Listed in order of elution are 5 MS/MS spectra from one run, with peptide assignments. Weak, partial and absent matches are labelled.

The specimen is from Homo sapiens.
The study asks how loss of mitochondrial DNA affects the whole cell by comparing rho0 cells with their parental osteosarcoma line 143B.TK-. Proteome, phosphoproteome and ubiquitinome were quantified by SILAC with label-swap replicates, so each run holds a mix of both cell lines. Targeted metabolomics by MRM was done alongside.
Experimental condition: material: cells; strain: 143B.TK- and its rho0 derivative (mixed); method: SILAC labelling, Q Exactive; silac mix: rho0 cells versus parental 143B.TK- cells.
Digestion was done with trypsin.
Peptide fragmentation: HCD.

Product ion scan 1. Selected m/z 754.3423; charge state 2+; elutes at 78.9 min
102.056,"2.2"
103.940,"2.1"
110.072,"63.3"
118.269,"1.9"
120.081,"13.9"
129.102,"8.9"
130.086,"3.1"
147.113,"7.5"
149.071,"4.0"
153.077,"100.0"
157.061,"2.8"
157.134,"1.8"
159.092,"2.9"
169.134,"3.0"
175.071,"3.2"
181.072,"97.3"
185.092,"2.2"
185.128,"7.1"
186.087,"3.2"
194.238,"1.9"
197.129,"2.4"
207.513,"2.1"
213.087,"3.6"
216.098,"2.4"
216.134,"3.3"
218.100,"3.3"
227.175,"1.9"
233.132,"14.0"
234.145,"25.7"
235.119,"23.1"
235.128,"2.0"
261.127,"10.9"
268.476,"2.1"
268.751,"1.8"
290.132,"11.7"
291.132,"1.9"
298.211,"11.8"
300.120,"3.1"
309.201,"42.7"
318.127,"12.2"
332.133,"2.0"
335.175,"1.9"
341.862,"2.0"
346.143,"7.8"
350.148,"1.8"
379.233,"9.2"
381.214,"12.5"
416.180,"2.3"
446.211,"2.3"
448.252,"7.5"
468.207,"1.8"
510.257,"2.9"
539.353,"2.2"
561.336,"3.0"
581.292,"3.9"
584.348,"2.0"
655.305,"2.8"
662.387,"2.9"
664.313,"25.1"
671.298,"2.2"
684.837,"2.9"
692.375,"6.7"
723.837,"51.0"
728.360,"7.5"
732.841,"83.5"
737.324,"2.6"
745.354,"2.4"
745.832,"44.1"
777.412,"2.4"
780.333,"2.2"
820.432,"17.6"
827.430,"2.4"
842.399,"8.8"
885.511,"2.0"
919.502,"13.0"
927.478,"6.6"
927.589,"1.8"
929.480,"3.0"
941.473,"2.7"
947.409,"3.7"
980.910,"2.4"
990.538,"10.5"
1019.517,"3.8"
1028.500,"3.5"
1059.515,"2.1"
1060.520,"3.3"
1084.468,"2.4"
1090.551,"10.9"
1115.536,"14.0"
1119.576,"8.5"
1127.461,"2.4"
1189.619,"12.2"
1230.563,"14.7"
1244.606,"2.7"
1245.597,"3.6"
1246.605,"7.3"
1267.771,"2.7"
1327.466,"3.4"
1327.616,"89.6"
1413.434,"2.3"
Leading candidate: (carb)-HPDSSVNFAEFSK
Est. probability: 99%
Mods: carbamylation on the N-terminus
Peak labels:
  102.056 immonium E
  110.072 immonium H
  120.081 immonium F
  129.102 y1-H2O
  130.086 y1-NH3
  147.113 y1
  153.077 a1
  157.061 int. SS-H2O
  175.071 int. SS
  181.072 b1
  185.092 int. PD-CO
  213.087 int. PD
  216.134 y2-H2O
  234.145 y2
  300.120 int. PDS
  381.214 y3
  510.257 y4
  581.292 y5
  655.305 y12-H2O(2+)
  664.313 y12(2+)
  728.360 y6
  745.832 prec-NH3(2+)
  780.333 b7
  842.399 y7
  941.473 y8
  1028.500 y9
  1115.536 y10
  1230.563 y11
  1327.616 y12

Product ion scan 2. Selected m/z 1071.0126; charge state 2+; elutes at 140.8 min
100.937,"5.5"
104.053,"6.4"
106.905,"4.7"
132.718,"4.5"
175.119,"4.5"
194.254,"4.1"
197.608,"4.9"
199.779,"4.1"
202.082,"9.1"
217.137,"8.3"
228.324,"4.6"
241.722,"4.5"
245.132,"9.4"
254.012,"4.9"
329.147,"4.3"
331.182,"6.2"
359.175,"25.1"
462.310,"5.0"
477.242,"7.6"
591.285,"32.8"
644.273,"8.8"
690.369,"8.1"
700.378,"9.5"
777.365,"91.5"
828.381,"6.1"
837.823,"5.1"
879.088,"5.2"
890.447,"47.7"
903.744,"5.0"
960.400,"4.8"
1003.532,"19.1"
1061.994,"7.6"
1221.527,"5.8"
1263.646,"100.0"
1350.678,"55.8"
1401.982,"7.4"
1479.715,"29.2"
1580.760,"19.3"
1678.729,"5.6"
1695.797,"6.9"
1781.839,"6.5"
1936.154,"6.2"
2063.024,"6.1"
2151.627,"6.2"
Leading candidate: MLNSNTESPYLIWNNSTR picked at isotope +1
Est. probability: 90%
Mods: none
Peak labels:
  104.053 immonium M
  175.119 y1
  202.082 int. NS
  217.137 a2
  245.132 b2
  331.182 a3
  359.175 b3
  477.242 y4
  591.285 y5
  644.273 b6-NH3
  777.365 y6
  890.447 y7
  1003.532 y8
  1061.994 prec-NH3(2+)
  1263.646 y10
  1350.678 y11
  1479.715 y12
  1580.760 y13
  1781.839 y15

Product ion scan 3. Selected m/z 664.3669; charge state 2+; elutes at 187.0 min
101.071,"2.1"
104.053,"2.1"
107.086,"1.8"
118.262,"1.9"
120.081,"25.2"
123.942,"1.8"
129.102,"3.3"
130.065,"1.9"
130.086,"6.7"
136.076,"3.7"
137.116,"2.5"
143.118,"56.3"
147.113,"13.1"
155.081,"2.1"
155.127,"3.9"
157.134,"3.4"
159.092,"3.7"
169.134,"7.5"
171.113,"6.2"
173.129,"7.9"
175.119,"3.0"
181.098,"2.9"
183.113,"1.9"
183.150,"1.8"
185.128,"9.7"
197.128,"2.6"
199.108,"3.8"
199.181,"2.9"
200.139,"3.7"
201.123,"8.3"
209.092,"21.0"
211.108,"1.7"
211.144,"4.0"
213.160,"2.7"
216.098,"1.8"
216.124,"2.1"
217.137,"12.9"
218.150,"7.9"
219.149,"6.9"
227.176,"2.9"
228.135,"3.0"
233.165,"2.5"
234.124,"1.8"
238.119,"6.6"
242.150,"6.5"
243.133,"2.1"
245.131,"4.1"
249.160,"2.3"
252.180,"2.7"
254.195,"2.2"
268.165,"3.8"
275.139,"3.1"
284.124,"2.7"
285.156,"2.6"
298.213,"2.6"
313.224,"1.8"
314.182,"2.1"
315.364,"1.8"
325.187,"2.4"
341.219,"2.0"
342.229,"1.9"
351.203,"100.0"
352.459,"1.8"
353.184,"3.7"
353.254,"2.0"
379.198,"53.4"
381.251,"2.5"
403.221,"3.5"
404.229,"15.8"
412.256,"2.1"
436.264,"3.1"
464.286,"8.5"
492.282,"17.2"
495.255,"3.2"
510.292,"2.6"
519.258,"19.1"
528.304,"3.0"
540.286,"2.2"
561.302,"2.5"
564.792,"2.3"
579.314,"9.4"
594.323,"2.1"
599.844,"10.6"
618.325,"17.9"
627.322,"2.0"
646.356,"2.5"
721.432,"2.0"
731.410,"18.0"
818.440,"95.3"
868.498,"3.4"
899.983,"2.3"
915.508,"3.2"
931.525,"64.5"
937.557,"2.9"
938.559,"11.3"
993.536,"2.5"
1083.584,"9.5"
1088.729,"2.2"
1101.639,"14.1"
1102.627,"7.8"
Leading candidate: EPGLLSLVDWAK
Est. probability: 99%
Mods: none
Peak labels:
  129.102 y1-H2O
  130.086 y1-NH3
  143.118 int. GL-CO
  147.113 y1
  155.081 int. PG
  159.092 immonium W
  171.113 int. GL
  199.108 a2
  199.181 int. LL-CO
  200.139 y2-H2O
  201.123 y2-NH3
  209.092 b2-H2O
  213.160 int. LV
  218.150 y2
  227.176 int. LL
  268.165 int. PGL
  284.124 b3
  379.198 b4-H2O
  381.251 int. PGLL
  404.229 y3
  492.282 b5-H2O
  510.292 b5
  519.258 y4
  579.314 b6-H2O
  599.844 y11(2+)
  618.325 y5
  731.410 y6
  818.440 y7
  931.525 y8
  1101.639 y10

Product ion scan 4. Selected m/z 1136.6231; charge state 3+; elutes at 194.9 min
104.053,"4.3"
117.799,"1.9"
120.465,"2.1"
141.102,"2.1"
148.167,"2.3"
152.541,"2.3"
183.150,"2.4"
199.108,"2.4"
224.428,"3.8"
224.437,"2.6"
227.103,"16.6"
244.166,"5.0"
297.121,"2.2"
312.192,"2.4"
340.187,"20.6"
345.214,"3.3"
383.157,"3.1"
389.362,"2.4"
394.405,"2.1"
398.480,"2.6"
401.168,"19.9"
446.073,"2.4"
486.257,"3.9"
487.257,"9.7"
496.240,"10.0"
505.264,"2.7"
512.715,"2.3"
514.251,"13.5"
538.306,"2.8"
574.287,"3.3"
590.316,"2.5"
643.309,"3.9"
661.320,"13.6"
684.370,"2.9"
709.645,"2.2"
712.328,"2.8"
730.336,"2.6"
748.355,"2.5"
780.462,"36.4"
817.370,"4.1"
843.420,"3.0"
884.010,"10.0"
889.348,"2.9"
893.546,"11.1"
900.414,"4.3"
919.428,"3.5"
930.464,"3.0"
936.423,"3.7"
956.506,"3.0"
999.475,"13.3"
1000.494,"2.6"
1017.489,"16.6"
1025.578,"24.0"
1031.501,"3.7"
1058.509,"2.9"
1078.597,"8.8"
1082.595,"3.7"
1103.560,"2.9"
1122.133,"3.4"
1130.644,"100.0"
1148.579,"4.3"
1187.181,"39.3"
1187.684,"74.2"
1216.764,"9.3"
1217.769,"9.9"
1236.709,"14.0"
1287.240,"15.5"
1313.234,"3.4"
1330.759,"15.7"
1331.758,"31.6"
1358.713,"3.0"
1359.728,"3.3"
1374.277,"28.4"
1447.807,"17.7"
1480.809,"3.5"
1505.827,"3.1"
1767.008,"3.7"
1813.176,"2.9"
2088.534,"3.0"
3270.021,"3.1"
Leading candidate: SSPELFSSTVLPLPADSPTHQPLLLPPLQTPK
Est. probability: 90%
Mods: none
Peak labels:
  199.108 int. PT
  227.103 int. PE
  244.166 y2
  340.187 int. PEL
  345.214 y3
  383.157 b4-H2O
  401.168 b4
  486.257 a5
  487.257 int. PELF
  496.240 b5-H2O
  514.251 b5
  574.287 int. PELFS
  643.309 b6-H2O
  661.320 b6
  730.336 b7-H2O
  748.355 b7
  780.462 y7
  817.370 b8-H2O
  884.010 y16(2+)
  893.546 y8
  936.423 b9
  1017.489 b10-H2O
  1025.578 y19(2+)
  1078.597 y30(3+)
  1122.133 y21-NH3(2+)
  1130.644 y21(2+)
  1148.579 b11
  1187.181 y22(2+)
  1187.684 y22(2+) iso1
  1216.764 y11
  1217.769 y11 iso1
  1236.709 y23(2+)
  1287.240 y24(2+)
  1330.759 y25(2+)
  1358.713 b13
  1359.728 b13 iso1
  1374.277 y26(2+)
  1447.807 y27(2+)
  1767.008 y16

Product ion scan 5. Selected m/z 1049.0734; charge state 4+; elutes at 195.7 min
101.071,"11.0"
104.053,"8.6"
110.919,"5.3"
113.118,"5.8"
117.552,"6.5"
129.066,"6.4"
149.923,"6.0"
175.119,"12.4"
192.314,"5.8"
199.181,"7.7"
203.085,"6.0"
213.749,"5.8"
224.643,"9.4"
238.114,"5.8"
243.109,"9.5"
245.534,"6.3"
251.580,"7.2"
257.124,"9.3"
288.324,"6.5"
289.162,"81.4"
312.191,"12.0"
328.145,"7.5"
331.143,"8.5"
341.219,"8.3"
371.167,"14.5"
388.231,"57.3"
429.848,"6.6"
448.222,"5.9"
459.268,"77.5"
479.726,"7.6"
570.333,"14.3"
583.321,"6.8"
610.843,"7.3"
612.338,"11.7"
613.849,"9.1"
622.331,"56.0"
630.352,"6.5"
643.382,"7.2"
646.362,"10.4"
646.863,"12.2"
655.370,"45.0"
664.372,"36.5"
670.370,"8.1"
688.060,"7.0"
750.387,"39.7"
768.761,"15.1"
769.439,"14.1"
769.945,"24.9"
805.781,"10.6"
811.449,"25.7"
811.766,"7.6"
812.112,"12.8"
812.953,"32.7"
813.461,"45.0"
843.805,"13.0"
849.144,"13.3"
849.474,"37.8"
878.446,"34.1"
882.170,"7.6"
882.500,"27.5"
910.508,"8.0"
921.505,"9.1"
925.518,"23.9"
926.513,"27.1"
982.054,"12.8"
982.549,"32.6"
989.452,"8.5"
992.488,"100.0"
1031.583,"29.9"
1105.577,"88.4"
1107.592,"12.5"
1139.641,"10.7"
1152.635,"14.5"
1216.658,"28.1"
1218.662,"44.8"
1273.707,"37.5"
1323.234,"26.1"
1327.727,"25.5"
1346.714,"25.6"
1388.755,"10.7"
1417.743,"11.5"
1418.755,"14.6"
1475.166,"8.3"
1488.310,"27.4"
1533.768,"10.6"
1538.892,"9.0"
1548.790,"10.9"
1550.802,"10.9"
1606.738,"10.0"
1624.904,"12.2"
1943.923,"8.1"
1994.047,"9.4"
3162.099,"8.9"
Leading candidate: TPLPNLHPGLVSTPISPQLVNQQLVMAQLLNQQYAVNR picked at isotope +1
Est. probability: 50%
Runners-up: TPLPNLHPGLVSTPISPQLVNQQ(deam)LVMAQLLNQQYAVNR, probability 25%; TPLPNLHPGLVSTPISPQLVN(deam)QQLVMAQLLNQQYAVNR, probability 5%; none of these, probability 20%
Peak labels under the best match:
  101.071 immonium Q
  104.053 immonium M
  175.119 y1
  203.085 int. MA
  243.109 int. NQ
  257.124 int. QQ
  289.162 y2
  312.191 b3
  331.143 int. MAQ
  341.219 int. QLV
  371.167 int. NQQ
  388.231 y3
  459.268 y4
  570.333 b11(2+)
  613.849 b12(2+)
  622.331 y5
  655.370 b13-H2O(2+)
  664.372 b13(2+)
  750.387 y6
  769.439 b15(2+)
  769.945 b15(2+) iso1
  812.953 b16(2+)
  813.461 b16(2+) iso1
  878.446 y7
  925.518 b18(2+)
  982.054 b19(2+)
  982.549 b19(2+) iso1
  992.488 y8
  1031.583 b20(2+)
  1105.577 y9
  1139.641 b11
  1152.635 b22(2+)
  1216.658 b23(2+)
  1218.662 y10
  1327.727 b13
  1346.714 y11
  1417.743 y12
  1418.755 y12 iso1
  1548.790 y13
  1624.904 b16